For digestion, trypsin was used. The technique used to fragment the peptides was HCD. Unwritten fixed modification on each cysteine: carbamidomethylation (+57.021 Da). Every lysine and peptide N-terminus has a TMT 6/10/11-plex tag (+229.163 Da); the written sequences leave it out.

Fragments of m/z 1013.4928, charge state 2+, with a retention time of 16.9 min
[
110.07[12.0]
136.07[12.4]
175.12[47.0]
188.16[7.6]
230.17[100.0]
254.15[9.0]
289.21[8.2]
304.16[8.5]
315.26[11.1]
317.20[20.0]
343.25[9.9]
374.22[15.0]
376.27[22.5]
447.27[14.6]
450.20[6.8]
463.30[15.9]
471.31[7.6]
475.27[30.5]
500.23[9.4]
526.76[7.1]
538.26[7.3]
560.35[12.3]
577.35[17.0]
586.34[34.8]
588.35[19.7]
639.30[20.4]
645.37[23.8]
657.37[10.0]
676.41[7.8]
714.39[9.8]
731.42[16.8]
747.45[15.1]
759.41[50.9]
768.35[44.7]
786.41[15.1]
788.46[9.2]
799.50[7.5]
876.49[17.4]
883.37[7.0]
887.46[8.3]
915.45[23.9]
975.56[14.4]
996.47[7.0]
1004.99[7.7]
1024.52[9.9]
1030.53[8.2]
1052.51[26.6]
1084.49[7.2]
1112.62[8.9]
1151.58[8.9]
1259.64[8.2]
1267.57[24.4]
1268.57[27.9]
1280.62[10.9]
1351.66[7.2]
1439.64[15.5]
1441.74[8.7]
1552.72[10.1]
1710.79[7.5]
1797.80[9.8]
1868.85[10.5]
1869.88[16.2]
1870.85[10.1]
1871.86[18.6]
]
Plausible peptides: {"SGTLGNPSSLDETAYER": "99%"}
Modifications: only the fixed ones | Elemental formula: C82[13C]4H137N22[15N]O33 | Mass error: -7.1 ppm | Explained intensity: 52% | Bond coverage: 13 of 16 | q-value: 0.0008 | Termini: one end was not made by the enzyme
Marked peaks:
175.12	y1
304.16	y2
538.26	y4
639.30	y5
768.35	y6
883.37	y7
1267.57	y11
317.20	b1
374.22	b2
475.27	b3
588.35	b4
645.37	b5
759.41	b6
1030.53	b9
450.20	y3-NH3
289.21	a1
447.27	a3
560.35	a4
731.42	a6
1004.99	prec-NH3++
500.23	int PSSLD
136.07	Imm-Y
230.17	intact tag
1268.57	y11 isotope